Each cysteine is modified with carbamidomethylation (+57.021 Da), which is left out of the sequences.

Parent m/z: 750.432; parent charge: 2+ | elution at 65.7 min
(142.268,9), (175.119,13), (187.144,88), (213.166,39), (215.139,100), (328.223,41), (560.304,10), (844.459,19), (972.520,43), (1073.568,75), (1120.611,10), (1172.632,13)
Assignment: TILVTGAGGGIGGATVR (90%)
PTMs: none; Explained intensity: 87%; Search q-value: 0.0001; Precursor neutral mass: 1498.849 Da
Identified fragments: 175.119 -> y1+; 187.144 -> a2+; 215.139 -> b2+; 328.223 -> b3+; 560.304 -> y6+; 844.459 -> y10+; 972.520 -> y12+; 1073.568 -> y13+; 1172.632 -> y14+

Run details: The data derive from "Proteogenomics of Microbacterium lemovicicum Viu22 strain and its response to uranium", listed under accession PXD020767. Species sampled: Microbacterium sp. LEw-1055. The sample: strain: Viu22. The protease used was trypsin. Spectra were acquired on Q Exactive HF.